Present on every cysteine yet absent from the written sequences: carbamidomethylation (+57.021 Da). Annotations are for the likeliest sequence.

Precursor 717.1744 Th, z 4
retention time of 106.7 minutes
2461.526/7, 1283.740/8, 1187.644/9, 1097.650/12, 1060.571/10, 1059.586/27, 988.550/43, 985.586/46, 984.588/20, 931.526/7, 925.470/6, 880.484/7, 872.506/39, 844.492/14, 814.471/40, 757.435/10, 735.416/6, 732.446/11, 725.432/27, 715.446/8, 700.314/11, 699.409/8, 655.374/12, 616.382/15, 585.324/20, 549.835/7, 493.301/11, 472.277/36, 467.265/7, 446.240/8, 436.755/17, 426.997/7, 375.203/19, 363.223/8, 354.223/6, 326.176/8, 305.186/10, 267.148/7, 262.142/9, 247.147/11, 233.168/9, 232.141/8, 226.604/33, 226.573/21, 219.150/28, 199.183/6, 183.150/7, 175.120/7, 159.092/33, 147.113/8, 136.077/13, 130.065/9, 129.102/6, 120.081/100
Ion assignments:
120.08	imm(F)
985.59	b_9
814.47	y_8
872.51	b_8
472.28	y_4
159.09	imm(W)
725.43	b_7
984.59	y_10
436.76	b_8 2+
1097.65	y_11
655.37	b_13-H2O 2+
493.30	b_9 2+
757.44	y_7
262.14	y_2
363.22	b_7 2+
147.11	y_1
1283.74	y_12
549.84	b_10 2+
735.42	b_15 2+
129.10	y_1-H2O
ID: RPVATTVFLIGTAAALWLGIGATLPIDK
P(correct): 90%
Modified residues: none
Bond coverage: 13 of 27
From protein: Cytochrome b6-f complex subunit 4 (petD, P56774)
Residues: 126-153
Taxon: Arabidopsis thaliana
Measured neutral mass: 2864.668 Da
Stretches of unproven order: R1-V7, G11-A15, G19-I20, A22-L24, P25-I26
Likely interfering peptide: FVQAGSEVSALLGR (2+, m/z 717.39): y_1 175.12, y_2 232.14, b_2 247.15, b_3 375.20, b_4 446.24, y_6 616.38, y_7 715.45, y_8 844.49, y_9 931.53, y_10 988.55, y_11 1059.59, y_12 1187.64

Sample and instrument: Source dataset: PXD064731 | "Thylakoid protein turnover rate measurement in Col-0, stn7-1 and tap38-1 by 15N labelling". The sample was obtained from Arabidopsis thaliana. Conditions of this sample: strain: Col-0; genotype: wild type; treatment: 15N metabolic labelling. Enzyme: trypsin. Instrument = Orbitrap Exploris 240; fragmentation = HCD.